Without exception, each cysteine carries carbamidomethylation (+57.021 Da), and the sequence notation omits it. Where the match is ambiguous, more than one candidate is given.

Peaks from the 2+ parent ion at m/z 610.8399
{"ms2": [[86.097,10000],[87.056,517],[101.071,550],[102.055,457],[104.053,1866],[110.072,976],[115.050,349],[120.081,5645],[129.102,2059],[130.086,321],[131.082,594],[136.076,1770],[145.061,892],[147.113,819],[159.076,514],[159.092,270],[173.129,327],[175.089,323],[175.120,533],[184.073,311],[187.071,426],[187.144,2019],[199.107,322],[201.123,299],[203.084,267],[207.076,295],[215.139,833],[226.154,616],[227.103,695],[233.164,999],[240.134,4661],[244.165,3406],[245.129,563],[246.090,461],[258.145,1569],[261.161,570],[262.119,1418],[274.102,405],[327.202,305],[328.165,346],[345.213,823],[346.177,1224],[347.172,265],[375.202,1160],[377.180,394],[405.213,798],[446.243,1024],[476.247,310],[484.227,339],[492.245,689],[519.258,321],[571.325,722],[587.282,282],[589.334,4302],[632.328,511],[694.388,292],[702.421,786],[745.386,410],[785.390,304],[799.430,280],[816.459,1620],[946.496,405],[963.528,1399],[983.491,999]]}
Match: [Carbamyl]-TLFNIPFTPK [0.90]
Modifications: carbamylation on the N-terminus
Chemical formula: C59H89N13O15
Calculated mass: 1219.6601 Da
Precursor error: +4.2 ppm
Explained intensity: 71%
Bond coverage: 8 of 9
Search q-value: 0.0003
Protein: Vitellogenin (NEMVEDRAFT_v1g205229, A7S177)
Protein's organism: Nematostella vectensis
Measured neutral mass: 1219.665 Da
Identified fragments:
m/z 86.097: imm(L/I)
m/z 87.056: imm(N)
m/z 120.081: imm(F)
m/z 129.102: y1-H2O+
m/z 130.086: y1-NH3+
m/z 145.061: b1+
m/z 147.113: y1+
m/z 199.107: TP internal
m/z 226.154: y2-H2O+
m/z 233.164: LF-CO internal
m/z 240.134: b2-H2O+
m/z 244.165: y2+
m/z 245.129: PF internal
m/z 258.145: b2+
m/z 261.161: LF internal
m/z 262.119: FN internal
m/z 327.202: y3-H2O+
m/z 328.165: PFT-H2O internal
m/z 345.213: y3+
m/z 346.177: PFT internal
m/z 375.202: LFN internal
m/z 405.213: b3+
m/z 519.258: b4+
m/z 571.325: y5-H2O+
m/z 589.334: y5+
m/z 702.421: y6+
m/z 799.430: y7-NH3+
m/z 816.459: y7+
m/z 946.496: y8-NH3+
m/z 963.528: y8+

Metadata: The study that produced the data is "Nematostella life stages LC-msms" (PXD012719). The sample material stems from Nematostella vectensis. enzyme=trypsin. Instrument: Q Exactive (fragmentation by HCD).